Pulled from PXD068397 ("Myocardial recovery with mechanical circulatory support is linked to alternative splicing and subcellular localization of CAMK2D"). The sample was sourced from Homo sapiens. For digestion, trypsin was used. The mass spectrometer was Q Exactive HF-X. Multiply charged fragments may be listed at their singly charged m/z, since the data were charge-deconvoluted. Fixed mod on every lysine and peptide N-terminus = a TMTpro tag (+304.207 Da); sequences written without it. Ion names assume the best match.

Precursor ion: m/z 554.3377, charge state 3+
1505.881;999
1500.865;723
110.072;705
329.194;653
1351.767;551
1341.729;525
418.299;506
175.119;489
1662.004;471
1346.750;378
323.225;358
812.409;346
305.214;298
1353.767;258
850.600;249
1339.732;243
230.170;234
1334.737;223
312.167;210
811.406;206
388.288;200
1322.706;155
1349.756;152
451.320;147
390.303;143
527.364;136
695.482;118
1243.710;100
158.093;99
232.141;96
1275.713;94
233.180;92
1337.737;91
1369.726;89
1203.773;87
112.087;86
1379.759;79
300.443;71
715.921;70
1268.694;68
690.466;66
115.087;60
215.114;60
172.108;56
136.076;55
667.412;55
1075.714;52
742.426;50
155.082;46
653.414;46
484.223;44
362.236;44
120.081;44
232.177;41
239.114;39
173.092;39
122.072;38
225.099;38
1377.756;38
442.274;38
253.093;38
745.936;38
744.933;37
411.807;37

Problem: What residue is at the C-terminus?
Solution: Residue: arginine (R).

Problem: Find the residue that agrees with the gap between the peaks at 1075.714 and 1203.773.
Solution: For a gap of 128.059, the match is glutamine (Q), with residue mass 128.059.

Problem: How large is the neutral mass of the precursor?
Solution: It comes to 1659.991 Da, via (m/z − 1.00728) × 3.

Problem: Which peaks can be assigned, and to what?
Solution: [(175.119, "y1"), (232.141, "y2"), (329.194, "y3"), (811.406, "y7"), (1243.710, "y8"), (418.299, "b1"), (850.600, "b2"), (1075.714, "b4"), (1203.773, "b5"), (158.093, "y1-NH3"), (215.114, "y2-NH3"), (312.167, "y3-NH3"), (390.303, "a1"), (112.087, "immonium R-NH3"), (305.214, "intact tag")]

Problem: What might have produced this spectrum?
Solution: LKPQQEPGR 0.99

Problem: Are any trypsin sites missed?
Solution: There are none.